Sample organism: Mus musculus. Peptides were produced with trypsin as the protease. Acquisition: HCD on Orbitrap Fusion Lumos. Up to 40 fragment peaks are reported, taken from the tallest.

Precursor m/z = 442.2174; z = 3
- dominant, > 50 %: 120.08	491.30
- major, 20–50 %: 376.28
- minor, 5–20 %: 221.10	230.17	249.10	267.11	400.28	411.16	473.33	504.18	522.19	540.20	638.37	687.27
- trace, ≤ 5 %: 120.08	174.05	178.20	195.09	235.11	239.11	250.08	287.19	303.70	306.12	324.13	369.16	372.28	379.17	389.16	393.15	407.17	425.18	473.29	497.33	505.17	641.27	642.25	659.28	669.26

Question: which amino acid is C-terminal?
Lysine, written K.

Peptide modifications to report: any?
Yes. To report: a TMT 6/10/11-plex tag on K9.

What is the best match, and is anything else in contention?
{"EHGTDFFDK[TMT6plex]": "99%"}

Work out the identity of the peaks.
120.08 -> immonium F; 195.09 -> int. HG; 230.17 -> cleaved tag; 239.11 -> a2; 249.10 -> b2-H2O; 267.11 -> b2; 306.12 -> b3-H2O; 324.13 -> b3; 376.28 -> y1; 407.17 -> b4-H2O; 411.16 -> int. HGTD; 425.18 -> b4; 473.29 -> y2-H2O; 491.30 -> y2; 522.19 -> b5-H2O; 540.20 -> b5; 638.37 -> y3; 659.28 -> a6; 669.26 -> b6-H2O; 687.27 -> b6

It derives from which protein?
BRISC complex subunit Abraxas 2 (Abraxas2, Q3TCJ1), residues 191 to 199.

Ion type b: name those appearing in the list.
b2, b3, b4, b5 and b6.